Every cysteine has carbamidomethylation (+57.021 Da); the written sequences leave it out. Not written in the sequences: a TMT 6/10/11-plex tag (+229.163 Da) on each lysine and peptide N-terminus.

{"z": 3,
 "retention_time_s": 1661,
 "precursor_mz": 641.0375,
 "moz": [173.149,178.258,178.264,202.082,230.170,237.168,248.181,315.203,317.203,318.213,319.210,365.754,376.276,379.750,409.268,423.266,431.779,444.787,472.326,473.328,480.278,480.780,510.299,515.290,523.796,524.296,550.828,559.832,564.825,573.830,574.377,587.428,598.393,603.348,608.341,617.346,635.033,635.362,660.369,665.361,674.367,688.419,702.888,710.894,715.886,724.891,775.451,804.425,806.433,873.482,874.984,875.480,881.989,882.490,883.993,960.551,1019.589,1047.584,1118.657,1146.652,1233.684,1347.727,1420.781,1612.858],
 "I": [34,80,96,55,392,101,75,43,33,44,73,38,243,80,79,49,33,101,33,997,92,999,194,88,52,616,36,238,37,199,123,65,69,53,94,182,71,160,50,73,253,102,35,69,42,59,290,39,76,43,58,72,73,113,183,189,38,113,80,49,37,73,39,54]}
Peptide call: KGNSDSVSNTPK, probability 99%
Formula: C73[13C]12H144N19[15N]3O27 | Precursor error: +1.1 ppm | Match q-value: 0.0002 | Protein: Nuclear valosin-containing protein-like (Nvl, A0A8C2LNT3) | Neutral mass: 1920.091 Da | Order not shown by the fragments: G2-N3
Peaks accounted for: [(480.78, "b5^2"), (473.33, "y2"), (524.30, "b6^2"), (230.17, "cleaved tag"), (775.45, "y5"), (674.37, "b9^2"), (376.28, "y1"), (573.83, "b7^2"), (960.55, "b5"), (617.35, "b8^2"), (635.36, "precursor-NH3^3"), (574.38, "y3"), (1047.58, "b6"), (688.42, "y4"), (237.17, "y2^2"), (608.34, "b8-H2O^2"), (515.29, "b6-H2O^2"), (379.75, "b3^2"), (1118.66, "a7"), (1347.73, "b9"), (665.36, "b9-H2O^2"), (635.03, "precursor-H2O^3"), (587.43, "b1"), (724.89, "b10^2"), (202.08, "internal NS"), (423.27, "b4^2"), (1146.65, "b7"), (715.89, "b10-H2O^2"), (1019.59, "a6"), (564.83, "b7-H2O^2"), (1233.68, "b8")]

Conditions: Biological source: Cricetulus griseus. Sample details: tmt channels: CHO-K1-IgG cells, CHL-YN-IgG cells, lung tissue (triplicates); fraction: 12. The peptides come from proteins digested with trypsin. Measured on Orbitrap Fusion Lumos (HCD).